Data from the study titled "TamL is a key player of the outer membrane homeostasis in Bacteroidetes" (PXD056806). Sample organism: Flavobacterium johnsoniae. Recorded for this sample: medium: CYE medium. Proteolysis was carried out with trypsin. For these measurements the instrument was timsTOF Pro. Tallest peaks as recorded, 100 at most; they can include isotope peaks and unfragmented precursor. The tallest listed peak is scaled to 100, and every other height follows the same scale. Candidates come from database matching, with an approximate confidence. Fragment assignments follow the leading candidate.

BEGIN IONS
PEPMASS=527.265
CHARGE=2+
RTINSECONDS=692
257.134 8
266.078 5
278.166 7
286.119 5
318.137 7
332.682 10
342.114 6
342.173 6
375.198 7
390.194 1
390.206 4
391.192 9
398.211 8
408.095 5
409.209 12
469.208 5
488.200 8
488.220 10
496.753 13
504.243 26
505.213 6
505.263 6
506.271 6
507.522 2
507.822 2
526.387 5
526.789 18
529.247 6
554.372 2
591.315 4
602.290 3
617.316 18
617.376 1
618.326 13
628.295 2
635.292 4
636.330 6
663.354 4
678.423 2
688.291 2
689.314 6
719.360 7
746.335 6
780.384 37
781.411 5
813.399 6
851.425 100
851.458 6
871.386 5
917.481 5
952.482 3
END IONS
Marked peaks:
* 390.194 = y3 +NEK
* 504.243 = y4 +N
* 617.316 = y5 +I
* 780.384 = y6 +Y
* 851.425 = y7 +A
* 952.482 = y8 +T
Candidates:
  TTAYINNEK	99%
Modifications: none
Formula: C45H72N12O17
Calculated mass: 1052.5138 Da
Share of listed intensity explained: 40%
Cleavages seen: 6 of 8
Residues the ladder does not order: N7-K9